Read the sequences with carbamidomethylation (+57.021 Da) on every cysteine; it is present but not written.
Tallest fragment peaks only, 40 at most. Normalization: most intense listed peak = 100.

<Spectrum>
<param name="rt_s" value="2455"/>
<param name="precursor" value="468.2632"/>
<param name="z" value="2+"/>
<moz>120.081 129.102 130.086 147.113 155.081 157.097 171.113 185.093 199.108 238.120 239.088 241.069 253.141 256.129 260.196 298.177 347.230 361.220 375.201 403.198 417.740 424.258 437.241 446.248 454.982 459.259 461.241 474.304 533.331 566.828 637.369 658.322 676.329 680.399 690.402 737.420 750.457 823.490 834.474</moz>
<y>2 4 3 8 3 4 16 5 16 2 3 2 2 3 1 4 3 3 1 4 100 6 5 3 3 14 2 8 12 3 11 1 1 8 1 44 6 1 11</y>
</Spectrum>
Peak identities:
147.113 → y1 +K
260.196 → y2 +I
347.230 → y3 +S
533.331 → y5 +SV
680.399 → y6 +F
737.420 → y7 +G
834.474 → y8 +P
417.740 → y8++
199.108 → b2 +TP
256.129 → b3 +G
403.198 → b4 +F
676.329 → b7 +SVS
129.102 → y1-H2O
130.086 → y1-NH3
238.120 → b3-H2O
658.322 → b7-H2O
171.113 → a2
375.201 → a4
459.259 → precursor-H2O++
155.081 → int. PG
120.081 → imm(F)
Candidate: TPGFSVSIK
Estimated confidence: firm, 99%
Monoisotopic mass: 934.5124 Da; Precursor mass error: -0.6 ppm; Taxon: Homo sapiens; Neutral mass: 934.512 Da; Stretches of unproven order: S5-V6

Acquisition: This one is from Homo sapiens. Fragmentation by HCD.